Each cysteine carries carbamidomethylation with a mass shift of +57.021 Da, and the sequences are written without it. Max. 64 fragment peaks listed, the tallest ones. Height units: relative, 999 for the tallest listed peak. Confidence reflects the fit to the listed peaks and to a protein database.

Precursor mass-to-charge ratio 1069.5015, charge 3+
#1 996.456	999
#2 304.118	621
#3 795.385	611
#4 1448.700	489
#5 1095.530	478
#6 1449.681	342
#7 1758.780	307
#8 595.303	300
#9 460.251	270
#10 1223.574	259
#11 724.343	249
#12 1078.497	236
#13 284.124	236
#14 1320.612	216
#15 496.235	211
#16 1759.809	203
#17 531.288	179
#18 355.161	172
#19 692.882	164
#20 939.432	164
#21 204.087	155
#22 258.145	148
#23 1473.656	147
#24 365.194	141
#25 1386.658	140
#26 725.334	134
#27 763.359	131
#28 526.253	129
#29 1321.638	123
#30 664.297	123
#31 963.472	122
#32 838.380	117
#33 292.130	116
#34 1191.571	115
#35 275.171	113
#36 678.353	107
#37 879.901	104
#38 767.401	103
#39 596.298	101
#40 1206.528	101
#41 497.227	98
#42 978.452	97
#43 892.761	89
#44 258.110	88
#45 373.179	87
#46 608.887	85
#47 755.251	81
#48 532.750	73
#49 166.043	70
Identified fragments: 258.110 internal EQ | 258.145 y2-NH3+ | 275.171 y2+ | 284.124 internal PAD | 292.130 internal YQ | 355.161 internal EQP | 365.194 b3+ | 460.251 y4+ | 496.235 b4+ | 526.253 internal PADLE | 531.288 y5+ | 595.303 b5+ | 596.298 b11++ | 664.297 internal PTSSYQ | 678.353 y6+ | 724.343 b6+ | 795.385 b7+ | 838.380 y7+ | 879.901 y16++ | 939.432 y8+ | 963.472 b9+ | 978.452 y9-H2O+ | 996.456 y9+ | 1078.497 b10+ | 1095.530 y10+ | 1191.571 b11+ | 1223.574 y11+ | 1320.612 b12+ | 1386.658 y12+ | 1448.700 b13+ | 1473.656 y13+ | 1758.780 y16+
Possible identities: {"NLHMVEAPADLEQPTSSYQVGTCFANAQK": "confident"}
Molecular formula: C137H212N38O47S2 | Theoretical neutral mass: 3205.4808 Da | Matched intensity: 73% | Bonds covered: 21 of 28 | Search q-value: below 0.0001 | Taxon: Bos taurus | Order taken from the database: N1-H3, P8-A9, P14-S16, N26-A27, Q28-K29

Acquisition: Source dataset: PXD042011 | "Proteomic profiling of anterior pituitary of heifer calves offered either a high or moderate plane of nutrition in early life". Sample species: Bos taurus. Frozen pituitary tissue was bead-homogenised and the protein extracted, then digested with the PreOmics iST kit. Label-free LC-MS/MS used an M-Class UPLC coupled to a Q Exactive HF-X in random order. Proteins were quantified with MaxQuant. Proteins were proteolysed with trypsin. The technique used to fragment the peptides was HCD.